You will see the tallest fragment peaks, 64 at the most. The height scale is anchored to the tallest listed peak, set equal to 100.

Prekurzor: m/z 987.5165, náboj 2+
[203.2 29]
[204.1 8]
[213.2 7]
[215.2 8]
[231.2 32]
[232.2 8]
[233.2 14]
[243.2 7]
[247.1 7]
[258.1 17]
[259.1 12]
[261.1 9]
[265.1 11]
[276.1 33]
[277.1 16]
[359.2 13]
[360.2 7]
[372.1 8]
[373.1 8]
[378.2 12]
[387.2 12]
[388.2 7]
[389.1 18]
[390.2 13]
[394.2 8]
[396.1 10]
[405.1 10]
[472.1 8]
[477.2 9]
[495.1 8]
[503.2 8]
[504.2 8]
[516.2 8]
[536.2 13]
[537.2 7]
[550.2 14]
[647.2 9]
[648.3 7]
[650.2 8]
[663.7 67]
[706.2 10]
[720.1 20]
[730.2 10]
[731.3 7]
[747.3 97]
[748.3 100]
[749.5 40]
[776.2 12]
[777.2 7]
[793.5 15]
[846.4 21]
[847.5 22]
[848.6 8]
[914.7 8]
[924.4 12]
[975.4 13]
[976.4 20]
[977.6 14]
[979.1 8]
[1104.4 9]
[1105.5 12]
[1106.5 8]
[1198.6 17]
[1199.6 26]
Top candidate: KFELEEPSLHDIFIEK (prob. 0.99)
Mods: none | Chemical formula: C92H140N20O28 | Intensity explained: 35% | Bond coverage: 5 of 15 | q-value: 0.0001 | Protein: Uncharacterized ABC transporter ATP-binding protein YhaQ (yhaQ, C0SPB4) | Location: 277-292 | Order taken from the database: K1-E3, L4-E5, P7-I12, I14-K16
Annotation:
mz,ion
748.3,a6
747.3,y6-NH3
276.1,b2 or y2
389.1,y3
258.1,b2-H2O
1198.6,y10
793.5,b13^2
536.2,y4
776.2,b6
387.2,b3-H2O
405.1,b3
647.2,b5
372.1,y3-NH3
777.2,b6 13C

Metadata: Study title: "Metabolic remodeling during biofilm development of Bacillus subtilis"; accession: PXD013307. Sampled organism(s): Bacillus subtilis subsp. subtilis NCIB 3610 = ATCC 6051 = DSM 10. Peptides were generated by digestion with trypsin. Fragmentation technique: HCD. Fragments were measured at unit resolution, so match them within 0.5 m/z.